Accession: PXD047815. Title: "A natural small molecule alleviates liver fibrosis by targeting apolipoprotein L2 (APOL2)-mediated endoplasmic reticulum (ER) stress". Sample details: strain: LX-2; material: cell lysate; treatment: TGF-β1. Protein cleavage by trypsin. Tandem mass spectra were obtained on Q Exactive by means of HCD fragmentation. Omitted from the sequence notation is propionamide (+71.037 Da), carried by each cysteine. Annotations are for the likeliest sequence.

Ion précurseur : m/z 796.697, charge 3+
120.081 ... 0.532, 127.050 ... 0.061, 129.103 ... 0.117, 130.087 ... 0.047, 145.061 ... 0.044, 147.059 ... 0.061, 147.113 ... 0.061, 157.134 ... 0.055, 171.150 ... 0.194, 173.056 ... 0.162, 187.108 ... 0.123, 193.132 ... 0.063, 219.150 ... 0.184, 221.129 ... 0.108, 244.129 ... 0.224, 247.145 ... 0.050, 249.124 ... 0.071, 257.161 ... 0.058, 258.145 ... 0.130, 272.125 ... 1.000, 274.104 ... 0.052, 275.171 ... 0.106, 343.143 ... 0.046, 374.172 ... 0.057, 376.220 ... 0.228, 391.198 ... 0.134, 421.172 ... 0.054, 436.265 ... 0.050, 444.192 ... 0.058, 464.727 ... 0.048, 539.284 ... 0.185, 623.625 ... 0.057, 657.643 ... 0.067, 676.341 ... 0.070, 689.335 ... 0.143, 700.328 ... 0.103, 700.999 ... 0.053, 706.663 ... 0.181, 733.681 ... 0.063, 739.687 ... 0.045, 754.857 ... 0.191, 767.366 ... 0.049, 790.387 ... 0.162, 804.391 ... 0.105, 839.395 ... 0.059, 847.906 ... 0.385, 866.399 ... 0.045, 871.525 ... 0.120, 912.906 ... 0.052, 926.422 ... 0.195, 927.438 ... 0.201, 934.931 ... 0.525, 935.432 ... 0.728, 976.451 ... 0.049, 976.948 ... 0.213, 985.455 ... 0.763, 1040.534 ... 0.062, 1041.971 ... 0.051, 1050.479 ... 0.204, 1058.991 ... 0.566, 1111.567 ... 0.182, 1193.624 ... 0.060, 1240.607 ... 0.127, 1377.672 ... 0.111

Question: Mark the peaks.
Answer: imm F 120.08 | y1-H2O 129.10 | y1-NH3 130.09 | a2 145.06 | y1 147.11 | b2 173.06 | int SV 187.11 | int VF-CO 219.15 | int FT-CO 221.13 | a3 244.13 | int VF 247.15 | int FT 249.12 | y2-H2O 257.16 | y2-NH3 258.15 | b3 272.13 | y2 275.17 | y3 376.22 | y4 539.28 | y5 676.34 | y11++ 689.34 | y12++ 754.86 | y6 790.39 | y13++ 804.39 | y14-NH3++ 839.40 | y14++ 847.91 | y15-NH3++ 926.42 | y7 927.44 | y15++ 934.93 | y15++ isotope 935.43 | y16-H2O++ 976.45 | y16-NH3++ 976.95 | y16++ 985.46 | y8 1040.53 | y17-NH3++ 1050.48 | y17++ 1058.99 | y9 1111.57 | y10 1240.61 | y11 1377.67

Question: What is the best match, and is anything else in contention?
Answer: {"GDVFTCSVMHEALHNHYTQK": 0.90}